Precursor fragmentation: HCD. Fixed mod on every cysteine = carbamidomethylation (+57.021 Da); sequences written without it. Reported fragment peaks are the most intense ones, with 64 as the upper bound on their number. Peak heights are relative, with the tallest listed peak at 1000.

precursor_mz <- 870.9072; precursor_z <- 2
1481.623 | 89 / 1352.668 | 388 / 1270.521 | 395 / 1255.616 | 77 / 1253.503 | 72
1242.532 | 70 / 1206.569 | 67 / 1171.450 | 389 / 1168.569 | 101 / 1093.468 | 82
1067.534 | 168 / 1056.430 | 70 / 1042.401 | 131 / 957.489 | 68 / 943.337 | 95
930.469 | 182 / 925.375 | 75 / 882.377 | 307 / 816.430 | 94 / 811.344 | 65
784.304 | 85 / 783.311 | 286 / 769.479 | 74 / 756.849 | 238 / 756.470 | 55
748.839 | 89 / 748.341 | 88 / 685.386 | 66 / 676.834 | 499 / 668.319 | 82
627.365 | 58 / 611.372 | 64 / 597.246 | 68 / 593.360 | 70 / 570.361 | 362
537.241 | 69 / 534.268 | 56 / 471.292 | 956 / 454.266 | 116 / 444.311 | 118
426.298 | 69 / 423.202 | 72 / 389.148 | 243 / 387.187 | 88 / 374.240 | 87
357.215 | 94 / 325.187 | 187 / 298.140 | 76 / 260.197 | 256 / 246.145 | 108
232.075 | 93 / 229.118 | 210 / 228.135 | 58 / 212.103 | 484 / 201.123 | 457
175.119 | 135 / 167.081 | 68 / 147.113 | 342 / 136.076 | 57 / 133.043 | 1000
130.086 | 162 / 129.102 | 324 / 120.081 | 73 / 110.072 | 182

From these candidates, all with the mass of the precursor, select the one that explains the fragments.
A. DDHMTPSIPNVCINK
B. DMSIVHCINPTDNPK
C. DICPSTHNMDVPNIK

Answer: C
Matched b and y fragment ions: 4 for A, 1 for B and 23 for C.

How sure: 99%
Marked peaks: Imm-C(cam) = 133.043, y4 = 471.292, y12++ = 676.834, internal PN = 212.103, a2 = 201.123, b11 = 1270.521, b10 = 1171.450, y12 = 1352.668, y5 = 570.361, y1 = 147.113, y1-H2O = 129.102, y2 = 260.197, b3 = 389.148, y13++ = 756.849, b2 = 229.118, internal PNI = 325.187, Imm-H = 110.072, y8 = 930.469, y9 = 1067.534, y1-NH3 = 130.086, y4-NH3 = 454.266, y10 = 1168.569, y7 = 816.430, y3-NH3 = 357.215, y13-NH3++ 13C = 748.839, b13 = 1481.623, y13-NH3++ = 748.341, y3 = 374.240, y12-NH3++ = 668.319, y11 = 1255.616, b8 = 925.375, b11-NH3 = 1253.503, a11 = 1242.532, b9 = 1056.430, internal PSTHN = 537.241, y6 = 685.386, b7 = 811.344, internal NI = 228.135, y9++ = 534.268